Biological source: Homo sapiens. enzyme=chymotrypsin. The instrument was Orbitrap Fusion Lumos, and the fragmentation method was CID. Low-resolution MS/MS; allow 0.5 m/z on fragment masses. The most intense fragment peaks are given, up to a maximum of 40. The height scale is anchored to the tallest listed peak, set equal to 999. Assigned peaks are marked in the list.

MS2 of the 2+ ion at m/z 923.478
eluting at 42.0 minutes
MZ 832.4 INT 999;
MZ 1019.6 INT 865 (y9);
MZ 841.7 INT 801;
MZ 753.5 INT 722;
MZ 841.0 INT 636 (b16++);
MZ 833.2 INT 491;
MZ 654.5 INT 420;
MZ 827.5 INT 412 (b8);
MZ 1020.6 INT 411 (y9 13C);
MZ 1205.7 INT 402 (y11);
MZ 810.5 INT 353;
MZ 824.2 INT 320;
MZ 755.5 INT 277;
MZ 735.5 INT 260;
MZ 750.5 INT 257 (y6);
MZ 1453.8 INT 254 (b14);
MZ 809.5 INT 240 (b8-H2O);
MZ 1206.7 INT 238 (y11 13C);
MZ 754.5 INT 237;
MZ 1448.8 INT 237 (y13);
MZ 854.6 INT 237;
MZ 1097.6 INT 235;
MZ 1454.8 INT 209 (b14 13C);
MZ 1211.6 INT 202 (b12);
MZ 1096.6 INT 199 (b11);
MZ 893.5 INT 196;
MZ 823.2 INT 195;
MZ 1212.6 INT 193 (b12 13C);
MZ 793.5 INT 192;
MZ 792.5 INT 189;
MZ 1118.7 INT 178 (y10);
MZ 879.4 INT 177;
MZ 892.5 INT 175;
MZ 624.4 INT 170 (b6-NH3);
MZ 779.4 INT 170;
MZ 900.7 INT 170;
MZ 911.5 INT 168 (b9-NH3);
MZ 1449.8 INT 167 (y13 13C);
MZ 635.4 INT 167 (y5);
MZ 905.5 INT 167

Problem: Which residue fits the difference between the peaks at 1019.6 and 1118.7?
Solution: The distance between the peaks is 99.1, which fits the residue mass of valine (V), 99.1.

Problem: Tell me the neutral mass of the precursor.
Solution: It is 1844.941 Da, since (m/z − 1.00728) × 2 gives that value.

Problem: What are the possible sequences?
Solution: IGNLNESVTPADLEKVF
ID confidence: 99%

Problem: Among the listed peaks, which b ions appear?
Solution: b8, b11, b12, b14 and b16.

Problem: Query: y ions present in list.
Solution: y5, y6, y9, y10, y11 and y13.

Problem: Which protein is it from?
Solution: Insulin-like growth factor 2 mRNA-binding protein 1 (IGF2BP1, Q9NZI8), residues 6 to 22.